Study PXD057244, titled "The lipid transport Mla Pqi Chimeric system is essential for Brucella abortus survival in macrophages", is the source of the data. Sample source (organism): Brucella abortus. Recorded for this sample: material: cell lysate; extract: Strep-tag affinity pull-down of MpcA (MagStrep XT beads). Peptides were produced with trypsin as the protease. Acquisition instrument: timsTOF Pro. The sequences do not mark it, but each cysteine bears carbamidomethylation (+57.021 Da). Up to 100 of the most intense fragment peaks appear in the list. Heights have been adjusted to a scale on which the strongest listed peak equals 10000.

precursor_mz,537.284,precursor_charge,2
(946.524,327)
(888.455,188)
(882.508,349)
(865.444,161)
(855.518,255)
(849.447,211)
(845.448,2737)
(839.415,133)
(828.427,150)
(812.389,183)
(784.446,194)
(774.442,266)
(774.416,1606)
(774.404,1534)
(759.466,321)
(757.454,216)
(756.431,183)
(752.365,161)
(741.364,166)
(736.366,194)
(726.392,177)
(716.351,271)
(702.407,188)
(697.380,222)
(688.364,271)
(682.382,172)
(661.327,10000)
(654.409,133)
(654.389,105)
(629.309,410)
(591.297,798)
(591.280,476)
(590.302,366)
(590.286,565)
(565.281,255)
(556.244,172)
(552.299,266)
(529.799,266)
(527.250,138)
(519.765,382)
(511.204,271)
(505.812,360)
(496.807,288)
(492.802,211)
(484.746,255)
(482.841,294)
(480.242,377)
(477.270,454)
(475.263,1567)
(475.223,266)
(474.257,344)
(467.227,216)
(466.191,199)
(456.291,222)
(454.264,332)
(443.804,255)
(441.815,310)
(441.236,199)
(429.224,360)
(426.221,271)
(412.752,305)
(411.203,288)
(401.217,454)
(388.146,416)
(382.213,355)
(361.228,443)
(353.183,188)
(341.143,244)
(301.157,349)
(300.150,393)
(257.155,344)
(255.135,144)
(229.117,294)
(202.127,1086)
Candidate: DIALADNSVR
Conf.: 0.99
Modifications: none; Chemical formula: C44H76N14O17; Share of listed intensity explained: 47%; Cleavages seen: 5 of 9; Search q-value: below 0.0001; From protein: 4-hydroxy-tetrahydrodipicolinate reductase (dapB, Q576R4); Residues: 179-188; Taxon: Brucella abortus
Explained peaks: b2 at 229.12 | b3 at 300.15 | internal ADNS at 388.15 | y4 at 475.26 | y5 at 590.29 | y6 at 661.33 | y7 at 774.42 | y8-NH3 at 828.43 | y8 at 845.45